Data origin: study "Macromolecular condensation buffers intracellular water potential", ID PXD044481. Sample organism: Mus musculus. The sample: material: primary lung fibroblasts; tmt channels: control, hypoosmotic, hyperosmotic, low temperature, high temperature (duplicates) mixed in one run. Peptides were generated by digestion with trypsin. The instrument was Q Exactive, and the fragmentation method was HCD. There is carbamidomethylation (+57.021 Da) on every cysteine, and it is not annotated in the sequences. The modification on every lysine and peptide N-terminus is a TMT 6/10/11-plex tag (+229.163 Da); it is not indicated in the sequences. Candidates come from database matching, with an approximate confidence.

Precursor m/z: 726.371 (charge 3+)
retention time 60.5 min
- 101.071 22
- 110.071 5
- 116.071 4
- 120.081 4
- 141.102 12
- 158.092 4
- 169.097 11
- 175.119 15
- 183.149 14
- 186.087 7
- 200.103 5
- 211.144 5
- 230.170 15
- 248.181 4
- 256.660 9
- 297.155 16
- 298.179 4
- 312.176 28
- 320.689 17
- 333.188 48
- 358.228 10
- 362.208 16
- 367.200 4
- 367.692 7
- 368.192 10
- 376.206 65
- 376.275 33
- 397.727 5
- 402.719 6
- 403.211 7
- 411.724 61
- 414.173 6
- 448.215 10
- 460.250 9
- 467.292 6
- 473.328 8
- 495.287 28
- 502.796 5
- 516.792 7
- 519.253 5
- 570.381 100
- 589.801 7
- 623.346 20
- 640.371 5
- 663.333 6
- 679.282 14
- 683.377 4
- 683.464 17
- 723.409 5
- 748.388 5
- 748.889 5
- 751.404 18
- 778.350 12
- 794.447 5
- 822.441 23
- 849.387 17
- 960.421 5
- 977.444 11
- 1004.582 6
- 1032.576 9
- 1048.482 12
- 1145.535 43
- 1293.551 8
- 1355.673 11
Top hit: QHQQAPLPAQAVCADGTR - 99%
Elemental formula: C88[13C]4H150N29[15N]O29S
Monoisotopic mass: 2176.1010 Da
Cleavages seen: 16 of 17
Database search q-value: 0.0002
Protein match: Piezo-type mechanosensitive ion channel component 1 (Piezo1, E2JF22)
Location: 950-967
Identified fragments: 101.071 [immonium Q]; 110.071 [immonium H]; 141.102 [internal AP-CO]; 158.092 [y1-NH3]; 169.097 [internal AP]; 175.119 [y1]; 183.149 [internal PL-CO]; 200.103 [internal QA]; 211.144 [internal PL]; 230.170 [intact tag]; 297.155 [internal QAP]; 312.176 [b3²⁺]; 333.188 [y3]; 358.228 [b1]; 367.200 [b4-H2O²⁺]; 367.692 [b4-NH3²⁺]; 368.192 [internal PAQA]; 376.206 [b4²⁺]; 402.719 [b5-H2O²⁺]; 403.211 [b5-NH3²⁺]; 411.724 [b5²⁺]; 448.215 [y4]; 460.250 [b6²⁺]; 467.292 [a2]; 495.287 [b2]; 516.792 [b7²⁺]; 519.253 [y5]; 623.346 [b3]; 679.282 [y6]; 723.409 [a4]; 751.404 [b4]; 778.350 [y7]; 794.447 [a5]; 822.441 [b5]; 849.387 [y8]; 960.421 [y9-NH3]; 977.444 [y9]; 1004.582 [a7]; 1032.576 [b7]; 1048.482 [y10]; 1145.535 [y11]; 1355.673 [y13]